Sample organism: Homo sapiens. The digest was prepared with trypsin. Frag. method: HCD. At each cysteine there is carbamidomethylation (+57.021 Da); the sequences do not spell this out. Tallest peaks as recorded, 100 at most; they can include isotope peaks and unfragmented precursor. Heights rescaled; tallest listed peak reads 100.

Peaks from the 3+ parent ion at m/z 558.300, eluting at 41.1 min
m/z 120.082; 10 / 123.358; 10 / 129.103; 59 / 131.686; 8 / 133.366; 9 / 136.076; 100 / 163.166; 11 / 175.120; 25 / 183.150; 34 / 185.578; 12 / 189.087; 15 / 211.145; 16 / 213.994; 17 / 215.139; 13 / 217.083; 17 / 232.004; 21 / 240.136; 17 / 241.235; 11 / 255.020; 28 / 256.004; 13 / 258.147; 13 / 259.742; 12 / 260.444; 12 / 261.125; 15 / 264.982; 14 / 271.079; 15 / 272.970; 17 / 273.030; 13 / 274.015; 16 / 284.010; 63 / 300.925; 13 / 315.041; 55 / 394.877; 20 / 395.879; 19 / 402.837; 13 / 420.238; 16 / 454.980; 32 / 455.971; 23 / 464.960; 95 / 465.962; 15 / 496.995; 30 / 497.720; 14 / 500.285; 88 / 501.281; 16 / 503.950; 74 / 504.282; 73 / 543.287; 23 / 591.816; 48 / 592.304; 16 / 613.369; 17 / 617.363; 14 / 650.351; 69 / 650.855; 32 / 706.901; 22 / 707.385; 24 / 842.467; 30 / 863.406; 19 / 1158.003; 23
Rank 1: YPIAEEKTQLPLDR
Reliability: 90%
Modified residues: none | Explained intensity: 33% | Bond coverage: 6 of 13 | Protein: Interleukin-12 receptor subunit beta-2 (IL12RB2, Q99665)
Identified fragments:
- 136.08: immonium Y
- 175.12: y1
- 261.13: b2
- 500.29: y4
- 503.95: y13³⁺
- 504.28: y13³⁺+i
- 613.37: y5
- 650.35: y11²⁺
- 650.86: y11²⁺+i
- 706.90: y12²⁺